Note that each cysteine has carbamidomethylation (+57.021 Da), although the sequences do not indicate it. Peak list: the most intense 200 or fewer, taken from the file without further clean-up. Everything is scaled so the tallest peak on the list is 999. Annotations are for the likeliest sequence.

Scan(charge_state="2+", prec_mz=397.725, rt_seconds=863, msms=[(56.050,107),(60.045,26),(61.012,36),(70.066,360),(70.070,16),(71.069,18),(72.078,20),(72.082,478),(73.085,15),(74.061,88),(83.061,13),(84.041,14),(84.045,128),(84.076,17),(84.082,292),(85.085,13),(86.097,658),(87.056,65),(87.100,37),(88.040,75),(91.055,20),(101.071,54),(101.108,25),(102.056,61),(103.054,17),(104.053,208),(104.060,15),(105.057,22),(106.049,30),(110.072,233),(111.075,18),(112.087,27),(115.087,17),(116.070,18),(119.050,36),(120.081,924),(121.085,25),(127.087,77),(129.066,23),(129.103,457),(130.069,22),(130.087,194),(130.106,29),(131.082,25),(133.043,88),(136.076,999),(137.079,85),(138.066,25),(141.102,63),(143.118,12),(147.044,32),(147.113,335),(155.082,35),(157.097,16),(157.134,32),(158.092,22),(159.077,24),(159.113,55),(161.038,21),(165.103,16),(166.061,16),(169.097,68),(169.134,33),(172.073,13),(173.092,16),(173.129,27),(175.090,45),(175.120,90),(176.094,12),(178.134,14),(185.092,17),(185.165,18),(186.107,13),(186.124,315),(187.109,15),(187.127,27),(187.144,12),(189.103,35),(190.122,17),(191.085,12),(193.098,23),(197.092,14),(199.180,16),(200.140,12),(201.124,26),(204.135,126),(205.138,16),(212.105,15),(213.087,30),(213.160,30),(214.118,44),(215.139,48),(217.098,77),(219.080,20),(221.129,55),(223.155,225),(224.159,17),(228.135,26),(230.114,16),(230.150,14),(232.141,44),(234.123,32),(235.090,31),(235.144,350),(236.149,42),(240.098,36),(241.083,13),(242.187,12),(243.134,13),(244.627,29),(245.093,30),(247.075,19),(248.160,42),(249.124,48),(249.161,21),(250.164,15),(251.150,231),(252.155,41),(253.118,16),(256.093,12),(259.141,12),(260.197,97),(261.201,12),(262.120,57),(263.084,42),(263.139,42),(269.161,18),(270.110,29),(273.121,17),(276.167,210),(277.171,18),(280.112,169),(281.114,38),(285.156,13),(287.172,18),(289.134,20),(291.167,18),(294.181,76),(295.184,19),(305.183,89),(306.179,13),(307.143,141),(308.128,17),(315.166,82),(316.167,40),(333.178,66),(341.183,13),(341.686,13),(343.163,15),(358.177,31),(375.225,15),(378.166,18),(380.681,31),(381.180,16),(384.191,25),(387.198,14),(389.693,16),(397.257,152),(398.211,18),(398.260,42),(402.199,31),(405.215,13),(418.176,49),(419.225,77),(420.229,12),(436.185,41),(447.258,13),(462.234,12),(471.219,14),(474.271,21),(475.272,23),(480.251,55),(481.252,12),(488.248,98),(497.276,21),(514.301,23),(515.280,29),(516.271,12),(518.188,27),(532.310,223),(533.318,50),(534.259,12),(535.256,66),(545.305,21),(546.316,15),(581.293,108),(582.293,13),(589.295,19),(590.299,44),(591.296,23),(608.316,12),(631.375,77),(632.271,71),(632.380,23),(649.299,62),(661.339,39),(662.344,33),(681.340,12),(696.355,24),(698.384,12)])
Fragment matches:
mz,ion
147.11,y1 +K
248.16,y2 +T
305.18,y3 +G
419.23,y4 +N
532.31,y5 +L
631.38,y6 +V
263.14,b2 +YV
129.10,y1-18
130.09,y1-17
230.15,y2-18
287.17,y3-18
402.20,y4-17
514.30,y5-18
515.28,y5-17
235.14,a2
273.12,int NGT
285.16,int LNG
72.08,Imm-V
74.06,Imm-T
84.08,Imm-K-17
86.10,Imm-L/I
87.06,Imm-N
101.11,Imm-K
136.08,Imm-Y
73.09,Imm-V isotope
85.09,Imm-K-17 isotope
87.10,Imm-L/I isotope
130.11,y1-18 isotope
137.08,Imm-Y isotope
236.15,a2 isotope
420.23,y4 isotope
533.32,y5 isotope
632.38,y6 isotope
What it could be:
  YVLNGTK | 99%
Modifications: none | Explained intensity: 38% | Cleavages seen: 6 of 6 | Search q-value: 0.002 | Stretches of unproven order: none

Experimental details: Enzyme: trypsin. The fragments were produced by HCD.